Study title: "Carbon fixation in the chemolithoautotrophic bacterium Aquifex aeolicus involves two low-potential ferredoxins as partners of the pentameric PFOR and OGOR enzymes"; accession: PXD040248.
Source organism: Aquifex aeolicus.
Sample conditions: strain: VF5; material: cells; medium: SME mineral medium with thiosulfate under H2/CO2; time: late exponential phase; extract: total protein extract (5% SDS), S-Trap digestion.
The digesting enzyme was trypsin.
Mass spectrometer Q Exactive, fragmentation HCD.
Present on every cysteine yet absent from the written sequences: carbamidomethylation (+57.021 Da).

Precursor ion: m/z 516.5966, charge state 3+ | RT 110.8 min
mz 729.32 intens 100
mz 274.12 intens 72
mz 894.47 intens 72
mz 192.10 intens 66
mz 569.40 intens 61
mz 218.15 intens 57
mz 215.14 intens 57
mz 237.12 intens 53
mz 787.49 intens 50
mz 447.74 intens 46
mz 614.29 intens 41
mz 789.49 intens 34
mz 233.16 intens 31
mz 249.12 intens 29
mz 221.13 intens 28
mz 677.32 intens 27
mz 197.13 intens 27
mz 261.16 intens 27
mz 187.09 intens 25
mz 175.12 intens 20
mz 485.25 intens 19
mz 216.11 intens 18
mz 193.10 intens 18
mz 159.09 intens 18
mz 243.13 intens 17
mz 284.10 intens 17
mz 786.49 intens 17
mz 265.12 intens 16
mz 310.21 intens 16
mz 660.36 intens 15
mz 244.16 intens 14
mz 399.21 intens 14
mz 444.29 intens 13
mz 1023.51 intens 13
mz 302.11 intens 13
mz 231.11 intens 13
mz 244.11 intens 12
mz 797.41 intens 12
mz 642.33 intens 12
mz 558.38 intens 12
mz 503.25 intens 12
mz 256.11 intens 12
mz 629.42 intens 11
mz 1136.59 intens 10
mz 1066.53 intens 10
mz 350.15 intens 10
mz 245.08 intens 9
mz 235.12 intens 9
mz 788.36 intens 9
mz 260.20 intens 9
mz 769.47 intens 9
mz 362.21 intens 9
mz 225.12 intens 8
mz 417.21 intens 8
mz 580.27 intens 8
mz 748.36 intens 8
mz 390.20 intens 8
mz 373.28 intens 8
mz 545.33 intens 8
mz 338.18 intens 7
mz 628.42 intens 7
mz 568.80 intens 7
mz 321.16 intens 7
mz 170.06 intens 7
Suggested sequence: YTFLEPHDVLDAK
Probability correct: 0.99
Next best: none found
Mods: none; Formula: C72H106N16O22; Mass error: +0.8 ppm; Share of listed intensity explained: 28%; Bond coverage: 8 of 12; Source protein: 3-phosphoshikimate 1-carboxyvinyltransferase (aroA, O67494); Protein positions: 76-88; Precursor neutral mass: 1546.768 Da; Termini: one end was not made by the enzyme
Annotated peaks: 218.15 (y2); 237.12 (a2); 265.12 (b2); 350.15 (PHD internal); 362.21 (TFL internal); 390.20 (y7-H2O++); 399.21 (y7++); 447.74 (y8++); 503.25 (y9-H2O++); 545.33 (y5); 568.80 (y10++); 642.33 (y11++); 660.36 (y6); 677.32 (PHDVLD internal); 797.41 (y7); 894.47 (y8); 1023.51 (y9); 1136.59 (y10)